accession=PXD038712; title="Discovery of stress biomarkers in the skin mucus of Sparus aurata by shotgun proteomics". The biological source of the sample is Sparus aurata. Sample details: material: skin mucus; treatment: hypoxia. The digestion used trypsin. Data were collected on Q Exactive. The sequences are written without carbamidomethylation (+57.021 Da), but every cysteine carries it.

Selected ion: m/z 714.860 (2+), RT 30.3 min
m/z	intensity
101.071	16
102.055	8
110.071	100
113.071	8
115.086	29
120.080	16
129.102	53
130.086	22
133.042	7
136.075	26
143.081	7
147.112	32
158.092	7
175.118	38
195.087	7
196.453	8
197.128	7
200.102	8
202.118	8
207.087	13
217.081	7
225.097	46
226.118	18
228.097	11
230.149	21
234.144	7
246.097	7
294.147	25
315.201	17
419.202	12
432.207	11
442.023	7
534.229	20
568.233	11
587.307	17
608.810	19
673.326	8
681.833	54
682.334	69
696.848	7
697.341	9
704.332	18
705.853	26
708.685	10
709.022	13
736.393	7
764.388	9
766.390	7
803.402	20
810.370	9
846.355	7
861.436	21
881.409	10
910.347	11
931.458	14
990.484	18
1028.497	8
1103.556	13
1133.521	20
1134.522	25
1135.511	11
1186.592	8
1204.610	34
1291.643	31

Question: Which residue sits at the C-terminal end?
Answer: Arginine [R].

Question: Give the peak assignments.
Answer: 175.12 -> y1 | 861.44 -> y7 | 990.48 -> y8 | 1103.56 -> y9 | 1204.61 -> y10 | 1291.64 -> y11 | 225.10 -> b2 | 158.09 -> y1-NH3 | 1186.59 -> y10-H2O | 207.09 -> b2-H2O | 705.85 -> parent-H2O(2+) | 101.07 -> Q immonium | 102.06 -> E immonium | 110.07 -> H immonium

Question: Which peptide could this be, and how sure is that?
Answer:
- HSTLESQLQTER - 0.99
Further peaks fit a co-eluting peptide: RFDDAVVQSDM(ox)K (2+, m/z 713.83): 147.11 -> y1 | 294.15 -> y2 | 419.20 -> b3 | 534.23 -> b4 | 704.33 -> b6 | 803.40 -> b7 | 931.46 -> b8 | 1133.52 -> b10